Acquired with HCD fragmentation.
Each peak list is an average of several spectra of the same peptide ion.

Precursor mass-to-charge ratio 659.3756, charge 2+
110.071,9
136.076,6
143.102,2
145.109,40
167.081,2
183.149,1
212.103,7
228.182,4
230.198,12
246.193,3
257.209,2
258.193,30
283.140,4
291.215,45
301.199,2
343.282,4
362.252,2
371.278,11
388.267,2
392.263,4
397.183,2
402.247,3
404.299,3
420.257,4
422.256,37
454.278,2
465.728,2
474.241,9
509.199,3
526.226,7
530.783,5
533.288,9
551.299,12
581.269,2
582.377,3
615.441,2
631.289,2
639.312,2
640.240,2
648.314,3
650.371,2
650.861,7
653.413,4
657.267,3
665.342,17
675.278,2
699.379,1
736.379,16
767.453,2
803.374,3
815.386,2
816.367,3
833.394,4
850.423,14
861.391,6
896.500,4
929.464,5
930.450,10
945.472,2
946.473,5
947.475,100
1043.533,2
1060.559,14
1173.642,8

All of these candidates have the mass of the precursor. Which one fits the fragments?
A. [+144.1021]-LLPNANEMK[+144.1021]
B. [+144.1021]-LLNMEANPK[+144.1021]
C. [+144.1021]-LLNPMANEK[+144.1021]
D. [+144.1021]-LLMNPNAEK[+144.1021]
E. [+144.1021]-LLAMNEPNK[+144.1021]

Answer: A

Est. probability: 99%
Peak assignments:
* 947.475 = y7
* 291.215 = y1
* 145.109 = cleaved tag
* 422.256 = y2
* 258.193 = b1
* 665.342 = y4
* 736.379 = y5
* 1060.559 = y8
* 850.423 = y6
* 551.299 = y3
* 230.198 = a1
* 371.278 = b2
* 930.450 = y7-17
* 533.288 = y3-18
* 474.241 = y7^2
* 212.103 = int. PN
* 650.861 = p-17^2
* 526.226 = int. PNANE
* 929.464 = y7-18
* 530.783 = y8^2
* 283.140 = int. PNA
* 896.500 = b7
* 833.394 = y6-17
* 343.282 = a2
* 653.413 = b5
* 582.377 = b4
* 657.267 = int. PNANEM
* 648.314 = y4-17
* 650.371 = p-18^2
* 397.183 = int. PNAN
* 1043.533 = y8-17
* 465.728 = y7-17^2
* 767.453 = b6